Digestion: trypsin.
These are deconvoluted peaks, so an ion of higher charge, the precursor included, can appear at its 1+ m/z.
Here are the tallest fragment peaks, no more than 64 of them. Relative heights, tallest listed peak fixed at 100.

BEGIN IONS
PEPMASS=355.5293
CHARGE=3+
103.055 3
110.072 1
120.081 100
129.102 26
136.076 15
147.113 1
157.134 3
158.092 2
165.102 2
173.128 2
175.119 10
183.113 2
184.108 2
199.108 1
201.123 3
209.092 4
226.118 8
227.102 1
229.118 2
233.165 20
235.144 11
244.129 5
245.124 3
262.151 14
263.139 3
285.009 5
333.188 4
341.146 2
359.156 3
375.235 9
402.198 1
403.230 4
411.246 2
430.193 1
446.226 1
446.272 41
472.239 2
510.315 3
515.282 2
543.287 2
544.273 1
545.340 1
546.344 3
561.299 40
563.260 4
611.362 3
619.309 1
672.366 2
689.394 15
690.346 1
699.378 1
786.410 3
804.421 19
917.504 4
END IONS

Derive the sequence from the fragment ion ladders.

Neutral precursor mass: 1063.566 Da, from m/z 355.5293 at charge 3+.

Reading the y ions from the C-terminus, with water plus a proton (19.018) as the start:
y1 175.119: +156.101 = R
y2 262.151: +87.032 = S
y3 375.235: +113.084 = L/I
y4 446.272: +71.037 = A
y5 561.299: +115.027 = D
y6 689.394: +128.095 = K
y7 804.421: +115.027 = D
y8 917.504: +113.083 = L/I
Whole peptide (MH+) minus the last y ion: 147.07 = F

Start at 1.007 (a proton) and follow the b series from the N-terminus:
b 619.309: +618.302 = a gap, not read here
b 690.346: +71.037 = A
Step from the final b ion to the whole peptide (MH+ - H2O): 356.22 = a gap, not read here

The peptide that matches is FIDKDALSR, with a calculated mass of 1063.566 Da. The steps do not tell L from I, so the letters chosen there are not shown by the ladders.

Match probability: 0.99
Interpreted peaks: 120.081 immonium F; 446.272 y4; 561.299 y5; 233.165 a2; 804.421 y7; 689.394 y6; 262.151 y2; 175.119 y1; 375.235 y3; 244.129 b4-NH3(2+); 917.504 y8; 359.156 DKD internal; 201.123 LS internal; 786.410 b7-NH3; 245.124 y2-NH3; 672.366 y6-NH3; 173.128 LS-CO internal; 229.118 ID internal; 158.092 y1-NH3; 472.239 IDKD internal; 183.113 LS-H2O internal; 543.287 y5-H2O; 430.193 DKDA internal; 690.346 b6; 544.273 y5-NH3; 619.309 b5